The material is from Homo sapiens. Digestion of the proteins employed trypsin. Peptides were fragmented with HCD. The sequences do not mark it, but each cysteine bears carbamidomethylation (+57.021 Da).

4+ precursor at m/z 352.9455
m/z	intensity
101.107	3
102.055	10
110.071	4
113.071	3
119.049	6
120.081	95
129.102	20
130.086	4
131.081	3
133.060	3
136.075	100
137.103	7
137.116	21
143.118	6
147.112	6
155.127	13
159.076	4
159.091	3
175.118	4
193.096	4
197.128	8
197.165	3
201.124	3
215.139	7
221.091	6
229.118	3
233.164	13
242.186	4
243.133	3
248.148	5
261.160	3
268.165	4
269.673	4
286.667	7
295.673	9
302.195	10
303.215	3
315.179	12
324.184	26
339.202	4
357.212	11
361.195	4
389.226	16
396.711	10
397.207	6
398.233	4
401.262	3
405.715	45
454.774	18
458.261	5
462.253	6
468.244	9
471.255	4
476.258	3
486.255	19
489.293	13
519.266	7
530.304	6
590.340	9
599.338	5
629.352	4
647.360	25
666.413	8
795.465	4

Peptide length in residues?
11 residues long.

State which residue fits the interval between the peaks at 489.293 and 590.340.
Observed 101.047, residue mass 101.048, matched to threonine (T).

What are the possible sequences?
1. KLDELYGTWRK | 0.99

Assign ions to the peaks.
a1: 101.107
imm. E: 102.055
y1-H2O: 129.102
y1-NH3: 130.086
int GT-CO: 131.081
imm. Y: 136.075
y1: 147.112
int GT: 159.076
imm. W: 159.091
int YG-CO: 193.096
int LD-CO: 201.124
int EL-CO: 215.139
int YG: 221.091
int LD: 229.118
b2: 242.186
int EL: 243.133
y4-H2O++: 286.667
y4++: 295.673
y2: 303.215
y5-H2O++: 315.179
y5++: 324.184
b3-H2O: 339.202
b3: 357.212
y6-H2O++: 396.711
y6-NH3++: 397.207
y6++: 405.715
a4: 458.261
y7++: 462.253
b4-H2O: 468.244
b4: 486.255
y3: 489.293
y4: 590.340
b5: 599.338
y5-H2O: 629.352
y5: 647.360

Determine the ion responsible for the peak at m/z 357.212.
m/z 357.212 is assigned as b3, that is, the first 3 residues (KLD), charge 1+.